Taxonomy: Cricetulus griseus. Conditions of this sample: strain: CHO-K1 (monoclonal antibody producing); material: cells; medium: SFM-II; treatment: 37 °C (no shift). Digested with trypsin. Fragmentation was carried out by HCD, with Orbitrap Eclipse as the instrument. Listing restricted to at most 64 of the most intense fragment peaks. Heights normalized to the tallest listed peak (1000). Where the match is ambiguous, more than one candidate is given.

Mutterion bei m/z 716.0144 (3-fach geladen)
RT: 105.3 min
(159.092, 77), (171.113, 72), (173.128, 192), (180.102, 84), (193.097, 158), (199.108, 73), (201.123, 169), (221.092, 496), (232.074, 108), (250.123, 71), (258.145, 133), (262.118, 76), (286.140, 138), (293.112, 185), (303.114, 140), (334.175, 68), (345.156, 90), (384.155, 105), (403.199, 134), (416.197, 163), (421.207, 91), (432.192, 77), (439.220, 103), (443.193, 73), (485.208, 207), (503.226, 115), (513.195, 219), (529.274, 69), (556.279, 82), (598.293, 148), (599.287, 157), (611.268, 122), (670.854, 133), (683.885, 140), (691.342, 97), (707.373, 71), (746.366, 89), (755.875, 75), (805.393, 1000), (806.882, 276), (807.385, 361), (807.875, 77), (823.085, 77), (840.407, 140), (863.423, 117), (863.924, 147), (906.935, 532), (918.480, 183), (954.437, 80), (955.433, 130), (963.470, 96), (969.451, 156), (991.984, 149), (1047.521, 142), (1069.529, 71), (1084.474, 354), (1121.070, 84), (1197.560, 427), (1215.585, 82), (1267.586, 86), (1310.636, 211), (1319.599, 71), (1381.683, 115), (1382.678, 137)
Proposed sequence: YGISLCQAILDETKGDYEK - 99%
Mods: none
Calculated monoisotopic mass: 2145.0300 Da
Error: -4.0 ppm
Bond coverage: 13 of 18
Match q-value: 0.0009
Source protein: Annexin (Anxa1, G3I5L3)
Protein's organism: Cricetulus griseus
Observed mass: 2145.021 Da
Residues whose order the peaks leave open: C6-Q7, T13-K14, G15-D16, Y17-K19
Ions assigned: {"y3+": 439.22, "y5+": 611.27, "y7+": 840.41, "y8+": 969.45, "y9+": 1084.47, "y10+": 1197.56, "y10++": 599.29, "y11+": 1310.64, "y12+": 1381.68, "y12++": 691.34, "y14++": 806.88, "y15++": 863.42, "y16++": 906.94, "y17++": 963.47, "y18++": 991.98, "b2+": 221.09, "b3+": 334.18, "b4+": 421.21, "y2-H2O+": 258.15, "y13-H2O++": 746.37, "b4-H2O+": 403.20, "a2+": 193.10, "GI internal": 171.11, "IS-CO internal": 173.13, "IS internal": 201.12, "CQ internal": 232.07, "YE internal": 293.11, "CQA internal": 303.11, "LCQ internal": 345.16, "LCQA internal": 416.20, "SLCQ internal": 432.19, "y14++ isotope": 807.39, "y15++ isotope": 863.92, "y12+ isotope": 1382.68}